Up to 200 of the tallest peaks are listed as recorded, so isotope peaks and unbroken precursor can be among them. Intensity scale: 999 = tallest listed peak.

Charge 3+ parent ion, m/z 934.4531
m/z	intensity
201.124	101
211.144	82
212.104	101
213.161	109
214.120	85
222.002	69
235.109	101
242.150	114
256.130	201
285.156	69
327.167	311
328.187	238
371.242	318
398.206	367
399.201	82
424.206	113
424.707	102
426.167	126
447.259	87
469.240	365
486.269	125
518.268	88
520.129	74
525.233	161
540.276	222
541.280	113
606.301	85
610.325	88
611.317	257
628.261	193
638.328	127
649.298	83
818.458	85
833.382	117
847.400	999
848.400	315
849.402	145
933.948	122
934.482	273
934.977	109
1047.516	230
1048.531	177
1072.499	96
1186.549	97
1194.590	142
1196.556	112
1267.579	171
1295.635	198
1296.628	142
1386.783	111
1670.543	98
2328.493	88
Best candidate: IVDFYPEDTNALQTFSIPTMEVDR (0.90)
PTMs: none
Calculated mass: 2800.3266 Da
Precursor error: +3.9 ppm
Bonds covered: 9 of 23
Protein match: Nuclear receptor 2C2-associated protein (Nr2c2ap, Q3TV70)
Protein positions: 89-112
Protein's organism: Mus musculus
Neutral mass: 2800.337 Da
Residues the ladder does not order: I1-V2, F4-Y5, P6-Q13, S16-I17, P18-T19, E21-R24
Peaks accounted for: 847.40 is y7, 848.40 is y7 isotope, 328.19 is b3, 1047.52 is y9, 1295.64 is y11, 628.26 is internal-PEDTNA, 525.23 is internal-VDFY, 849.40 is y7 2nd isotope, 1194.59 is y10, 1296.63 is y11 isotope, 638.33 is b5, 426.17 is internal-DFY, 424.21 is y7(2+), 213.16 is b2, 424.71 is y7(2+) isotope, 610.33 is a5, 518.27 is y4, 649.30 is y5

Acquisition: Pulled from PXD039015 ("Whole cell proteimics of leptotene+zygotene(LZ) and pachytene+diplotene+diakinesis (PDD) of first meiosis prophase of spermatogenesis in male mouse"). The specimen is from Mus musculus. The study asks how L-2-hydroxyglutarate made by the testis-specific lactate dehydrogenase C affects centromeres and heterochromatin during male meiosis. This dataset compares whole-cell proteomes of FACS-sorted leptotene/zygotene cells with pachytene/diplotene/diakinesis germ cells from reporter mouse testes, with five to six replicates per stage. Peptides were produced with trypsin as the protease. Instrument and fragmentation method: Q Exactive Plus, HCD.